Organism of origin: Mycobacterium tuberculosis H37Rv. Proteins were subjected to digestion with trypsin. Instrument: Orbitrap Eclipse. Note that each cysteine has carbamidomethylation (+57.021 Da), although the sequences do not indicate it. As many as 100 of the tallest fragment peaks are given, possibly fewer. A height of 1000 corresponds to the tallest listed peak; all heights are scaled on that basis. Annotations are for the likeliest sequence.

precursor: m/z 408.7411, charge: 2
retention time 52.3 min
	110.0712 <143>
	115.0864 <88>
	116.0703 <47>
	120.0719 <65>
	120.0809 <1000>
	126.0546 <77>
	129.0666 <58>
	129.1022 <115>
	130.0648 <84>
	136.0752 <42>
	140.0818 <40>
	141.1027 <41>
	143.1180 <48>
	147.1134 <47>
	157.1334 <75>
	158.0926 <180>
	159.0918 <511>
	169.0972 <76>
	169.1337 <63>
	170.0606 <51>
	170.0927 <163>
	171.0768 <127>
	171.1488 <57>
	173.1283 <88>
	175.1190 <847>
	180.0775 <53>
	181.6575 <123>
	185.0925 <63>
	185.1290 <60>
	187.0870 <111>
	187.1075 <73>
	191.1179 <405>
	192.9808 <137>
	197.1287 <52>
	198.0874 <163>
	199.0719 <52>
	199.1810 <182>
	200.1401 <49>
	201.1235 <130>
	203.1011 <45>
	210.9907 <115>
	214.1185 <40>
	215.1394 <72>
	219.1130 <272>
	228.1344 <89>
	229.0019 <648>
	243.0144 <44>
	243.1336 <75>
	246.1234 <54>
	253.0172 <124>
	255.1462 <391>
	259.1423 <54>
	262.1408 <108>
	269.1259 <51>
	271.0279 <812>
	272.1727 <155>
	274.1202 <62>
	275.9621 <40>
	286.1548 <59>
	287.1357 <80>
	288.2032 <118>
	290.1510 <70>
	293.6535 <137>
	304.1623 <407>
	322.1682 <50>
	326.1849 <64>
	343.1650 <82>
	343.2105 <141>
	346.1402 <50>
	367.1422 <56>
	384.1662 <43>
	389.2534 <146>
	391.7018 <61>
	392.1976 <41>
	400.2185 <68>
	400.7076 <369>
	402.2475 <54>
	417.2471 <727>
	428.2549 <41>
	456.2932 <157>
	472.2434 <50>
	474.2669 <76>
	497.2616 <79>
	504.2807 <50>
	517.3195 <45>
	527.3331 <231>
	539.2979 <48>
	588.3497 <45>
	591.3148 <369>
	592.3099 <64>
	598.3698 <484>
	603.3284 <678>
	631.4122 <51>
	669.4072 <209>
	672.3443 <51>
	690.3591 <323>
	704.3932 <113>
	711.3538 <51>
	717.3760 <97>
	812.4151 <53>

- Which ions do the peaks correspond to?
  120.0809,imm. F
158.0926,y1-17
175.1190,y1
191.1179,a2
214.1185,int(AAA)
219.1130,b2
255.1462,y2-17
272.1727,y2
290.1510,b3
326.1849,y3-17
343.2105,y3
456.2932,y4
474.2669,b5
527.3331,y5
598.3698,y6
669.4072,y7

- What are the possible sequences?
  FAAALAPR
ID confidence: 0.99

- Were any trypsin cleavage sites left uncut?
  The peptide contains none.

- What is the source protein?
  Copper transporter MctB (mctB, P9WJ83), residues 231 to 238.